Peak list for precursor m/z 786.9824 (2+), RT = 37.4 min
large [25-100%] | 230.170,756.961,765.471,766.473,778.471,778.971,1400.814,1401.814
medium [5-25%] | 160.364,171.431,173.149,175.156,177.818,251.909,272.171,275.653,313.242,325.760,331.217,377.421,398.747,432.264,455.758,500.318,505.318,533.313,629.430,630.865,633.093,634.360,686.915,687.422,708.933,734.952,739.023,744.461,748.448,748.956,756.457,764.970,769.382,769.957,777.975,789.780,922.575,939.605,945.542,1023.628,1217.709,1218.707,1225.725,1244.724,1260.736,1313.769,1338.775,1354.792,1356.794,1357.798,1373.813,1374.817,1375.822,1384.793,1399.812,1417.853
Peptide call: (tmt)-TTTTPGRK(tmt)PR [high]
PTMs: a TMT 6/10/11-plex tag on the N-terminus and a TMT 6/10/11-plex tag on K8
Formula: C62[13C]8H123N19[15N]2O19
Share of listed intensity explained: 39%
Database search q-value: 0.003
Ions assigned:
y2: 272.171
y3: 629.430
y6: 939.605
b1: 331.217
b2: 432.264
b3: 533.313
b4: 634.360
y6-NH3: 922.575
y7-NH3: 1023.628
y9-NH3: 1225.725
a3: 505.318
precursor-H2O(2+): 777.975
precursor-NH3(2+): 778.471
tag ion: 230.170
precursor-NH3(2+) isotope: 778.971

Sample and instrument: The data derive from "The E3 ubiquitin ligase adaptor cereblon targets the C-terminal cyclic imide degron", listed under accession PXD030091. The study covers Homo sapiens and Bos taurus. The sample: strain: MM.1S; material: cells. Peptides were produced with trypsin as the protease. The instrument in this experiment was Orbitrap Fusion Lumos; ions were fragmented by HCD.